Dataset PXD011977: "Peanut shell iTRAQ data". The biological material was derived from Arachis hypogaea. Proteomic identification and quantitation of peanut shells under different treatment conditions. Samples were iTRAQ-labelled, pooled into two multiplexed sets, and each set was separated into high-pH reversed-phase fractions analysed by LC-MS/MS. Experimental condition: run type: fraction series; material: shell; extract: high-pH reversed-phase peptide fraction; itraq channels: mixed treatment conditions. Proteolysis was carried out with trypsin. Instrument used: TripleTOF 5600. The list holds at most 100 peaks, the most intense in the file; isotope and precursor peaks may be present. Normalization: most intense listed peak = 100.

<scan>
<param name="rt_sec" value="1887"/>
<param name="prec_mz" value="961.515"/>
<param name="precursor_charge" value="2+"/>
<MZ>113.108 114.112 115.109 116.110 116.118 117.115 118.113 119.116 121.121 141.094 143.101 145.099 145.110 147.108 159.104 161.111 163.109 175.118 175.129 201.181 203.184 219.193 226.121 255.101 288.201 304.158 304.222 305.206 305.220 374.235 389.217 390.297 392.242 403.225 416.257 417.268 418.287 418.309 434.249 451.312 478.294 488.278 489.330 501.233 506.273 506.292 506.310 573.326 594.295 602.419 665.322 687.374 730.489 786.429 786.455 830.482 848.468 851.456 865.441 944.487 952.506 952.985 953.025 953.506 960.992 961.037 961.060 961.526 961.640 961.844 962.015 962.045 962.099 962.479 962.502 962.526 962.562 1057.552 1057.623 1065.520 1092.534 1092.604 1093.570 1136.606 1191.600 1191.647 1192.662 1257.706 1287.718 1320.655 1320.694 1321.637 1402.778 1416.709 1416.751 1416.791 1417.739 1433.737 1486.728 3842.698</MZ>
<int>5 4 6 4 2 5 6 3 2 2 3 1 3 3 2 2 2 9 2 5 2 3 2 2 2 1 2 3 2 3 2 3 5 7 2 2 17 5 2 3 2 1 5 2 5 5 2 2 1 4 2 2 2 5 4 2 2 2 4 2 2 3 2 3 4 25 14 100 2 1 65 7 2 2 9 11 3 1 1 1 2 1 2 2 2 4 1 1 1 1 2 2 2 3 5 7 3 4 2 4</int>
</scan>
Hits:
1) (itraq8)-SNPQVNISLFDVER, 99%
Modifications: an iTRAQ 8-plex tag on the N-terminus | Molecular formula: C77[13C]7H136N23[15N]O27 | Calculated mass: 1921.0212 Da | Intensity explained: 18% | Protein: Actin-related protein 7 (Ahy_A03g015947, A0A445E1N6) | Measured neutral mass: 1921.015 Da | Order not fixed by the main ion series: P3-Q4, N6-I7, S8-L9, F10-D11
Peak annotations:
reporter ion: 113.108
reporter ion: 114.112
reporter ion: 115.109
reporter ion: 116.110
reporter ion: 116.118
reporter ion: 117.115
reporter ion: 118.113
reporter ion: 119.116
reporter ion: 121.121
y1: 175.118
y2: 304.158
b1: 392.242
y3: 403.225
a2: 478.294
b2-H2O: 488.278
y4-NH3: 501.233
b2: 506.292
y5: 665.322
b5: 830.482
y7: 865.441
parent-H2O++: 952.506
parent-NH3++: 952.985
y10: 1191.647
b9: 1257.706
y12: 1416.751